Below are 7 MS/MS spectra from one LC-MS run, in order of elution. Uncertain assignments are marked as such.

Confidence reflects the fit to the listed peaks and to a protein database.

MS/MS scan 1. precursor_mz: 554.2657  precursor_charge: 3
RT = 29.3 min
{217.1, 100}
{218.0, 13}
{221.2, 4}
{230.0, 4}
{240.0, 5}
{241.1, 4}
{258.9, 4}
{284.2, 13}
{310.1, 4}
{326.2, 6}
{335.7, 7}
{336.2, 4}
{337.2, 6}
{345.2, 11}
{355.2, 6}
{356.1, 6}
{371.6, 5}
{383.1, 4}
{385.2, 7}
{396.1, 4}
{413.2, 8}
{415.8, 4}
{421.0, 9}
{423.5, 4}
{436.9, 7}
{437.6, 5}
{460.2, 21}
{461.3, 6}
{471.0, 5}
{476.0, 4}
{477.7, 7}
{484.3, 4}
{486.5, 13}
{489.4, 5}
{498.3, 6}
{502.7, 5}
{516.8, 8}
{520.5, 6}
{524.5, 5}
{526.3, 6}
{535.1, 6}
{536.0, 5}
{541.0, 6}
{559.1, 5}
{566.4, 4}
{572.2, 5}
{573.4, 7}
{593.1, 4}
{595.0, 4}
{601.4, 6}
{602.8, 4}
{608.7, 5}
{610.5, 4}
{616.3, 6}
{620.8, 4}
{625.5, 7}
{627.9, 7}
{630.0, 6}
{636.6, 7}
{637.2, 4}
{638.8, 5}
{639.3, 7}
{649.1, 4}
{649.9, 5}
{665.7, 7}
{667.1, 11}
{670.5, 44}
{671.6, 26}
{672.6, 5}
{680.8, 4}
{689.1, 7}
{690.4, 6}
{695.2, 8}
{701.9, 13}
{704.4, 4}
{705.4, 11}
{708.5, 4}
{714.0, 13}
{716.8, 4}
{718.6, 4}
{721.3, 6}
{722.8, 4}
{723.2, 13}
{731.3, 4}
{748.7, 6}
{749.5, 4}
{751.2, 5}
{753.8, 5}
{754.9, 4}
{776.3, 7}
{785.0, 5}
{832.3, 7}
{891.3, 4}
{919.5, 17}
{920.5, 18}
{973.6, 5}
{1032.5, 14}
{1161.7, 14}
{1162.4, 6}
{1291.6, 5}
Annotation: y2 +PT (217.1), y4 +PA (385.2), y13^3 (460.2), b3 +GPE (284.2), b4 +E (413.2), b5 +I (526.3), b7 +SG (670.5), b10 +PHK (1032.5), b10^3 (345.2), b11 +E (1161.7), b12^2 +D (638.8), b14^2 +PA (723.2), b14-H2O^2 (714.0)
Call: GPEEISGPHKEDPAPT 0.99
Calculated mass: 1659.7740 Da
Intensity explained: 33%
Cleavages seen: 8 of 15
Neutral mass: 1659.775 Da

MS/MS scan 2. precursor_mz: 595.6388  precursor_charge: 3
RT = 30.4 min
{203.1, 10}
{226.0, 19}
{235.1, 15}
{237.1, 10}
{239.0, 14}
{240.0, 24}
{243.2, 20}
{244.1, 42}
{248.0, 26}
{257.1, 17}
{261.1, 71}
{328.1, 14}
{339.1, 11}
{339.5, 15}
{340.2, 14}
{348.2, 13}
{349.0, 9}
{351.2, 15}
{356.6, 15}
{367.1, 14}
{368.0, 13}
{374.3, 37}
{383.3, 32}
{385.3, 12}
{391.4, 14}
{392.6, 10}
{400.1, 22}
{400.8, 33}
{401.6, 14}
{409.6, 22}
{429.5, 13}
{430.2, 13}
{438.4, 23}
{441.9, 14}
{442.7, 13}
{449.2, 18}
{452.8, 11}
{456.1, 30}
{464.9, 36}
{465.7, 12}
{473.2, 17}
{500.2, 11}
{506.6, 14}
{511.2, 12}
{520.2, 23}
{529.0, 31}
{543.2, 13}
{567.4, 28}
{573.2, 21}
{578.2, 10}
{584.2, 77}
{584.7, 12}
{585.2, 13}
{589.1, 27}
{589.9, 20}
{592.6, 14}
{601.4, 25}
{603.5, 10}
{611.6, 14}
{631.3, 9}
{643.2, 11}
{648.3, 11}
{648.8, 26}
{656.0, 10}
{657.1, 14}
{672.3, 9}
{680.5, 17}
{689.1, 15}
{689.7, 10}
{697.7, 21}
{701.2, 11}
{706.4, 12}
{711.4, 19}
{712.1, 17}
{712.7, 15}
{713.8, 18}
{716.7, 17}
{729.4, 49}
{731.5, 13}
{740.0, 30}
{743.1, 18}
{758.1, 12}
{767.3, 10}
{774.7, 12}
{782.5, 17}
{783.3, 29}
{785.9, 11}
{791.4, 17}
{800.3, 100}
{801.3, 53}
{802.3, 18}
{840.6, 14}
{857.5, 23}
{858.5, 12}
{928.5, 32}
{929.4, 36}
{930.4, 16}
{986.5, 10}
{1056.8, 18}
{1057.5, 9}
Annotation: y2 +NK (261.1), y3 +I (374.3), y4 +V (473.2), y6 +QQ (729.4), y7 +Q (857.5), y7^2 (429.5), b2 +WG (244.1), b3 +R (400.1), b5 +PS (584.2), b7^2 +SE (400.8), b8 +Q (928.5), b8^2 (464.9), b9^2 +Q (529.0), b12^2 +QQV (706.4), y5 or y10^2 (601.4), b7 or y14^2 (800.3), y7 iso1 (858.5)
Call: WGRPSSEQQQQVINK 0.99
Calculated mass: 1783.8965 Da
Intensity explained: 32%
Cleavages seen: 9 of 14
Neutral mass: 1783.895 Da

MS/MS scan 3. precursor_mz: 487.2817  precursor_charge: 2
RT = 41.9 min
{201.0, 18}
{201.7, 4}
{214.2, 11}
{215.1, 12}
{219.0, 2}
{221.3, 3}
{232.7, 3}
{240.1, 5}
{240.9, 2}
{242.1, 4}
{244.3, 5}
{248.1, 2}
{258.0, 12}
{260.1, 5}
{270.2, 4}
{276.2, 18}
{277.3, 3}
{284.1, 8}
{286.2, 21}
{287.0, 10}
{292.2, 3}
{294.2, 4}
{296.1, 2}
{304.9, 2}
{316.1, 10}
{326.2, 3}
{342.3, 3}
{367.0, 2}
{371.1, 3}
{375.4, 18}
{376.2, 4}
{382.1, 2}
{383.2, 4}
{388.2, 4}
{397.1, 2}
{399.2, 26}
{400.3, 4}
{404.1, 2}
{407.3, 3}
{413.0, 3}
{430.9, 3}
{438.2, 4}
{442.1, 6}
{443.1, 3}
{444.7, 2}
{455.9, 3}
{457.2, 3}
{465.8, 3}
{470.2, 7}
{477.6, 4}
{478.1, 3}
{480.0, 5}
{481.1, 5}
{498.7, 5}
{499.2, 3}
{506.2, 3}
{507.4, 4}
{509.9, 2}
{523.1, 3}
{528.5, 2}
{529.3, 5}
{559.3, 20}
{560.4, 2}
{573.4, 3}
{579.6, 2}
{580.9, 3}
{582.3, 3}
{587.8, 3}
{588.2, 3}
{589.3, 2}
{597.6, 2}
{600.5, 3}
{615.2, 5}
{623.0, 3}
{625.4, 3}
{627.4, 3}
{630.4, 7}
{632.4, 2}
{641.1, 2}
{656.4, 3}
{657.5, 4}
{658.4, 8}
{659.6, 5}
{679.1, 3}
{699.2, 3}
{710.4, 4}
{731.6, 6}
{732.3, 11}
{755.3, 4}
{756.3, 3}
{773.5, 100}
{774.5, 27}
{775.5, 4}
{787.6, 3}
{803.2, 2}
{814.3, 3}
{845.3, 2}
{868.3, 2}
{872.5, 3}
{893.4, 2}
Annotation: y2 +EK (276.2), y3 +V (375.4), y5 +AL (559.3), y6 +V (658.4), y7 +D (773.5), y8 +V (872.5), b2 +TV (201.0), b3 +D (316.1), y2-H2O (258.0), y3 iso1 (376.2), y5 iso1 (560.4), y7 iso1 (774.5)
Call: TVDVALVEK 0.99
Calculated mass: 972.5492 Da
Intensity explained: 40%
Cleavages seen: 6 of 8
Neutral mass: 972.549 Da

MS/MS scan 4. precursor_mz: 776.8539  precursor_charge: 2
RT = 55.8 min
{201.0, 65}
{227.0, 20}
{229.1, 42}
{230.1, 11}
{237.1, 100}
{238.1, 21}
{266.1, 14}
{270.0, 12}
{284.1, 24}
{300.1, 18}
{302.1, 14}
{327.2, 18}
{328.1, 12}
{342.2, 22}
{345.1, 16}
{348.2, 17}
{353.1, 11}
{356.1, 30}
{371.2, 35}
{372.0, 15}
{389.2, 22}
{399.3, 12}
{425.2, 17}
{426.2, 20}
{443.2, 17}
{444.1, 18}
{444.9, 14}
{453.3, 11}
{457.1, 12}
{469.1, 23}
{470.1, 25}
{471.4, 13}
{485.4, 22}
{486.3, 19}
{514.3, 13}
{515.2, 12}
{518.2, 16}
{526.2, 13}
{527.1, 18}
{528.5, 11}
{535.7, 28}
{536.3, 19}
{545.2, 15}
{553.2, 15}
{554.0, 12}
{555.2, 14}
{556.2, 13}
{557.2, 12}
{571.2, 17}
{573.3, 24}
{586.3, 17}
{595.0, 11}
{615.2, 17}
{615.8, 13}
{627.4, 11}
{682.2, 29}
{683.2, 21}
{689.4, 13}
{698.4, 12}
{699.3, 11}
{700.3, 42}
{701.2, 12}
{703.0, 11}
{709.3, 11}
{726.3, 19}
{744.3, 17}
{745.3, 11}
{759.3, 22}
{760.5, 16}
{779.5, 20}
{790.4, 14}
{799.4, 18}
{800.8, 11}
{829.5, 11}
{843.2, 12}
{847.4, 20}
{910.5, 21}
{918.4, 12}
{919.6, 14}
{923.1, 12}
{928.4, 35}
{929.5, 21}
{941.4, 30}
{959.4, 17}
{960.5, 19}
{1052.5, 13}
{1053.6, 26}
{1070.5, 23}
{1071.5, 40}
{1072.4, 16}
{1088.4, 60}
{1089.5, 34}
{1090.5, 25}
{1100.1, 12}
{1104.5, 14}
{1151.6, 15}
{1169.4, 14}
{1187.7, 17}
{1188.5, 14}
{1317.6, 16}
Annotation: y2 +AF (237.1), b2 +LS (201.0), b3 +T (302.1), b4 +S (389.2), b6 +PE (615.2), b7 +E (744.3), b9 +NT (959.4), b10 +E (1088.4), b11 +V (1187.7), b3-H2O (284.1), b4-H2O (371.2), b7-H2O (726.3), b9-H2O (941.4), b10-H2O (1070.5), b10-NH3 (1071.5), b10-NH3 iso1 (1072.4), b10 iso1 (1089.5), b11 iso1 (1188.5)
Call: LSTSPEENTEVEAF 0.99
Calculated mass: 1551.6940 Da
Intensity explained: 29%
Cleavages seen: 9 of 13
Neutral mass: 1551.693 Da

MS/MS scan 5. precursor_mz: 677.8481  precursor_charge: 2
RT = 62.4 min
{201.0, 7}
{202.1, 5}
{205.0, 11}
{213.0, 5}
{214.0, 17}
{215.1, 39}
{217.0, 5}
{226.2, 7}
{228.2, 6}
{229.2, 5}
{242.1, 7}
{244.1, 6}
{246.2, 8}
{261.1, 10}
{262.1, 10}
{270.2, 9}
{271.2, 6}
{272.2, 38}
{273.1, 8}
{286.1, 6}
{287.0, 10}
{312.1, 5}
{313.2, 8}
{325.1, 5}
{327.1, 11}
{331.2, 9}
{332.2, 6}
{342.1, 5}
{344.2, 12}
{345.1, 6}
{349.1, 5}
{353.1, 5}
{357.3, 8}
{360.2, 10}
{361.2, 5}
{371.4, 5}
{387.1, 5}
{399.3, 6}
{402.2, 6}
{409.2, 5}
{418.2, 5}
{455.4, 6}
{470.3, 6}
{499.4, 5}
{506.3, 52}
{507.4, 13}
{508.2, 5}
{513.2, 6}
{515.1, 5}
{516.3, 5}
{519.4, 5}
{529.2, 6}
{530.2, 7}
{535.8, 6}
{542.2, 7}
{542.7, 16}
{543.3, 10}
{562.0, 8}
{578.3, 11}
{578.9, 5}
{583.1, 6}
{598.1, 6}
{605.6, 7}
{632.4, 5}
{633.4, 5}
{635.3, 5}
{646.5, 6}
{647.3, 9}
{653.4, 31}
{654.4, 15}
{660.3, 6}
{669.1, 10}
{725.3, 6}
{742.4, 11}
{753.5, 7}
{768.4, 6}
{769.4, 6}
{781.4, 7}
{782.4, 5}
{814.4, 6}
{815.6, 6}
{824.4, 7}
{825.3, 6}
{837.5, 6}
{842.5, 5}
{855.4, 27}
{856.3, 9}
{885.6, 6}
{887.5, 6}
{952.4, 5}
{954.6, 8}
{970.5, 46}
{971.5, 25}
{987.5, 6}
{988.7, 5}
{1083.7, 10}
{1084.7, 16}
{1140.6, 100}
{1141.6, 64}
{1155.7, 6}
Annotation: y2 +VK (246.2), y3 +Y (409.2), y4 +P (506.3), y5 +F (653.4), y6 +D (768.4), y7 +S (855.4), y8 +D (970.5), y9 +I (1083.7), y10 +G (1140.6), b2 +TI (215.1), b3 +G (272.2), y7-H2O (837.5), a3 (244.1), a4 (357.3), precursor-H2O^2 (669.1), y4 iso1 (507.4), y5 iso1 (654.4), y7 iso1 (856.3), y8 iso1 (971.5), y10 iso1 (1141.6)
Call: TIGIDSDFPYVK 0.99
Calculated mass: 1353.6816 Da
Intensity explained: 49%
Cleavages seen: 9 of 11
Neutral mass: 1353.682 Da

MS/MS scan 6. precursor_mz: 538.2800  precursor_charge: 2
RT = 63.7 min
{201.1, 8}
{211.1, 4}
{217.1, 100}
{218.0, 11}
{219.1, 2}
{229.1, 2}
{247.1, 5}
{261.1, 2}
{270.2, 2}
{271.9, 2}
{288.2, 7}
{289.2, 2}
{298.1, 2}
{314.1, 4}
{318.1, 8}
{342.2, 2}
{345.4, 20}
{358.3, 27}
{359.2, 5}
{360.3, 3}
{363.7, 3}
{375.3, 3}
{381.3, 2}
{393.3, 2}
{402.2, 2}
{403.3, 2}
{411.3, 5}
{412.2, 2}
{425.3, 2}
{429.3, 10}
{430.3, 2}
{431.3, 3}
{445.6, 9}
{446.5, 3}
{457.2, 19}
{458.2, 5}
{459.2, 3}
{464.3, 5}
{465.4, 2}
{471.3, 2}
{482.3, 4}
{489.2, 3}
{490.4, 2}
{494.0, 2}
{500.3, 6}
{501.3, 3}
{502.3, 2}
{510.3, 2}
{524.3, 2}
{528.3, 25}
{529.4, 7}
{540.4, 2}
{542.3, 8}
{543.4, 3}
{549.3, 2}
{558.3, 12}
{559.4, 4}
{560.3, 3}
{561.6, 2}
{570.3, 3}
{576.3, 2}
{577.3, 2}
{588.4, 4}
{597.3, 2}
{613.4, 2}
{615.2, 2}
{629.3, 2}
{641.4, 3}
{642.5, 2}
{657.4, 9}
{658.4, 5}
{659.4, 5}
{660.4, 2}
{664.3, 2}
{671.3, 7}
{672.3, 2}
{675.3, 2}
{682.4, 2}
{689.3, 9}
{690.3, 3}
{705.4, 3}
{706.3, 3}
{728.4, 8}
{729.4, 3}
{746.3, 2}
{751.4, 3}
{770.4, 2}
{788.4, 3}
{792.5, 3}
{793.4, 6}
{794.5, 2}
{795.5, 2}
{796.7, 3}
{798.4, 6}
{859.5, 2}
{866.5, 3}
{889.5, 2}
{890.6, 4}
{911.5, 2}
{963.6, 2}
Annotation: y2 +PT (217.1), y3 +A (288.2), y7 (728.4), b2 +IS (201.1), b5 +M[Oxidation]PI (558.3), b6 +M (689.3), b7 +V (788.4), y5-H2O (500.3), b6-H2O (671.3), b7-H2O (770.4), b5 iso1 (559.4), b6-H2O iso1 (672.3), b6 iso1 (690.3), y7 iso1 (729.4)
Call: ISM[Oxidation]PIMVAPT 0.70 / ISMPIM[Oxidation]VAPT 0.25
Neutral mass: 1074.545 Da

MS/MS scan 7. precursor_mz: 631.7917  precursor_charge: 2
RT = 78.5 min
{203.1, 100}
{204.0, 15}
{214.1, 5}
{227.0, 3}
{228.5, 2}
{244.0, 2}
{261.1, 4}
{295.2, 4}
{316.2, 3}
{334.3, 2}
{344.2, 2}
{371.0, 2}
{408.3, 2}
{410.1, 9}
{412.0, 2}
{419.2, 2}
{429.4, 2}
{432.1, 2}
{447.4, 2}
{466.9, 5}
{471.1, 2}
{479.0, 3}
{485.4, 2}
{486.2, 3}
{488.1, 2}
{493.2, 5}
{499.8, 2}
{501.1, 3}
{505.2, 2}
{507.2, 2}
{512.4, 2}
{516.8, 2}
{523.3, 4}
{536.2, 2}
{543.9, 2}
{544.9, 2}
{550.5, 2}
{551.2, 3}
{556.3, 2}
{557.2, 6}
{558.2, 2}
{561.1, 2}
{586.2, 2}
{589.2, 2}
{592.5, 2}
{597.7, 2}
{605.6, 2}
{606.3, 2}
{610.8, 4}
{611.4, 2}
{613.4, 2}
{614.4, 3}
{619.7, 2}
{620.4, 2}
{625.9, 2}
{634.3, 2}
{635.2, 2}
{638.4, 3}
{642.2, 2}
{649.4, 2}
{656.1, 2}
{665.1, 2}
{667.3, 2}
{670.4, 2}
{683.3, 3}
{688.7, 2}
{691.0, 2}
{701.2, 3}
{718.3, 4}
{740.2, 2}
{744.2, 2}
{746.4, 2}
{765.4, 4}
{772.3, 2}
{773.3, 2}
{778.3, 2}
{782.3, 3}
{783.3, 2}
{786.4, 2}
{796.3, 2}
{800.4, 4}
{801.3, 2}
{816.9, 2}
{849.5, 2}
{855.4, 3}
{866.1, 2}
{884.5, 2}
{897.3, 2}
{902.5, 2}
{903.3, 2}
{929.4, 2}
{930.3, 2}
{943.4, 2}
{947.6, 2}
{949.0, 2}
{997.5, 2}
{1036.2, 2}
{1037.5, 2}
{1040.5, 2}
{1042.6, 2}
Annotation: y2 +PS (203.1), y3 +L (316.2), b2 +FM[Oxidation] (295.2), b3 +D (410.1), b4 +F (557.2), b6 +GS (701.2), b7 +V (800.4), b6-H2O (683.3), b7-H2O (782.3), b4 iso1 (558.2), b7 iso1 (801.3)
Call: FM[Oxidation]DFGSVFLPS 0.99
Calculated mass: 1261.5689 Da
Intensity explained: 40%
Cleavages seen: 7 of 10
Neutral mass: 1261.569 Da

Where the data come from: Species of origin: Arabidopsis thaliana. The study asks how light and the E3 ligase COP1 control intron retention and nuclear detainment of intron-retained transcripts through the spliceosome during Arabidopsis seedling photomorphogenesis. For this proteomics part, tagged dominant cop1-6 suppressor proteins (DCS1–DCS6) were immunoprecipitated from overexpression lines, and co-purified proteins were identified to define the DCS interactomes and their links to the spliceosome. The sample: genotype: DCS5 overexpression (YFP tag); treatment: immunoprecipitation bait DCS5 (YFP tag). Proteins were digested with trypsin. Acquisition details: instrument Orbitrap Fusion, fragmentation HCD. Expect fragment mass errors of up to 0.5 m/z.